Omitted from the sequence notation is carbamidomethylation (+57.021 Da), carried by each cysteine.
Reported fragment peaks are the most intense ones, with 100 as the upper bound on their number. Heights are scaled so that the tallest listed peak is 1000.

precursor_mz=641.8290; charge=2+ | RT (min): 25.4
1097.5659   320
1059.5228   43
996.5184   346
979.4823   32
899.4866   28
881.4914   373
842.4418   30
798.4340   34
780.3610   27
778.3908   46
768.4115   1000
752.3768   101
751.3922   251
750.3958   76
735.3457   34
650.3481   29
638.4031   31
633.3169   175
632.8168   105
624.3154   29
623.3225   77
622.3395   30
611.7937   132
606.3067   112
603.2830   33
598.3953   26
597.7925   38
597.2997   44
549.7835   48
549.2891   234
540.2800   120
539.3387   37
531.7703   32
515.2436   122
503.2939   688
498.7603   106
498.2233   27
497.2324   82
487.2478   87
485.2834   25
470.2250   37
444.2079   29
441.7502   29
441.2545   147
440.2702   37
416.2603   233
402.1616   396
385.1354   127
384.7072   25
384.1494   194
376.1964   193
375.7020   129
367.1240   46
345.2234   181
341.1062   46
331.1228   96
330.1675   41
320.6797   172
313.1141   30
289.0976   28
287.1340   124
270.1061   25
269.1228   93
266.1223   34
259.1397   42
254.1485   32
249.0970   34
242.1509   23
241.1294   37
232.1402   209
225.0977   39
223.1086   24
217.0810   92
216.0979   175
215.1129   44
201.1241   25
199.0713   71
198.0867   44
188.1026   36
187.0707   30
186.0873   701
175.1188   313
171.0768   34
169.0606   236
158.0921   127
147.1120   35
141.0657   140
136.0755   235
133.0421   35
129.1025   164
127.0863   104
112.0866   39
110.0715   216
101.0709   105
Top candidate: ANTDIQHSALGR (high)
Elemental formula: C52H87N19O19; Precursor error: +0.7 ppm; Matched intensity: 83%; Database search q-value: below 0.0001; Taxon: Dreissena polymorpha; Residues the ladder does not order: none
Peak annotations: 768.4115 [y7]; 186.0873 [b2]; 503.2939 [y5]; 402.1616 [b4]; 881.4914 [y8]; 996.5184 [y9]; 1097.5659 [y10]; 175.1188 [y1]; 751.3922 [y7-NH3]; 169.0606 [b2-NH3]; 549.2891 [y10^2+]; 416.2603 [y4]; 110.0715 [immonium H]; 232.1402 [y2]; 384.1494 [b4-H2O]; 376.1964 [y7-NH3^2+]; 345.2234 [y3]; 216.0979 [int(NT)]; 633.3169 [parent-NH3^2+]; 320.6797 [y6^2+]; 441.2545 [y8^2+]; 375.7020 [y7-H2O^2+]; 385.1354 [b4-NH3]; 158.0921 [a2]; 287.1340 [b3]; 515.2436 [b5]; 540.2800 [y10-H2O^2+]; 606.3067 [y11^2+]; 498.7603 [y9^2+]; 632.8168 [parent-H2O^2+]; 101.0709 [immonium Q]; 331.1228 [int(NTD)]; 269.1228 [b3-H2O]; 217.0810 [int(TD)]; 487.2478 [a5]; 497.2324 [b5-H2O]; 623.3225 [y6-NH3]; 750.3958 [y7-H2O]; 199.0713 [int(TD-H2O)]; 198.0867 [int(NT-H2O)]; 215.1129 [y2-NH3]; 597.2997 [y11-H2O^2+]; 259.1397 [a3]; 330.1675 [int(TDI)]; 225.0977 [int(HS)]; 112.0866 [immonium R-NH3]; 597.7925 [y11-NH3^2+]; 188.1026 [int(NT-CO)]; 266.1223 [int(QH)]; 979.4823 [y9-NH3]; 313.1141 [int(NTD-H2O)]; 622.3395 [y6-H2O]; 444.2079 [int(NTDI)]; 498.2233 [b5-NH3]; 780.3610 [b7]; 384.7072 [y7^2+]; 485.2834 [y5-H2O]; 270.1061 [b3-NH3]; 242.1509 [int(IQ)]

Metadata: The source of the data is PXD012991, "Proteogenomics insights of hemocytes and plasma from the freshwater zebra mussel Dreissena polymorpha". The material is from Dreissena polymorpha. Peptides were generated by digestion with trypsin. MS instrument: Q Exactive.